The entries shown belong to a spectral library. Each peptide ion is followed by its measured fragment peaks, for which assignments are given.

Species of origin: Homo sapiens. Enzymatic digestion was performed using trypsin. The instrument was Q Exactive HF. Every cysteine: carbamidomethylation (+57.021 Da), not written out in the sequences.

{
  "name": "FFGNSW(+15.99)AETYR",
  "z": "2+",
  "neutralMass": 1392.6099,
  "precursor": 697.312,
  "productMz": [110.071, 117.272, 120.081, 129.102, 136.076, 138.148, 140.206, 147.113, 175.119, 209.275, 232.956, 239.112, 267.149, 295.144, 306.021, 324.228, 356.199, 412.189, 421.185, 438.316, 439.223, 568.273, 603.842, 639.308, 823.375, 841.379, 892.384, 910.393, 928.413, 1042.450, 1082.459, 1099.482, 1246.552],
  "intensity": [7, 3, 100, 18, 5, 3, 3, 5, 11, 5, 3, 3, 46, 6, 6, 6, 3, 5, 4, 5, 4, 4, 4, 16, 27, 6, 5, 4, 7, 5, 4, 37, 5],
  "ion": ["", "", "Imm-F", "", "Imm-Y", "", "", "", "y1", "", "", "", "a2", "b2", "", "", "", "y6-H2O++", "", "", "y3", "y4", "", "y5", "y6-H2O", "y6", "", "y7-H2O", "y7", "y8", "y9-NH3", "y9", "y10"]
}
Est. probability: 90%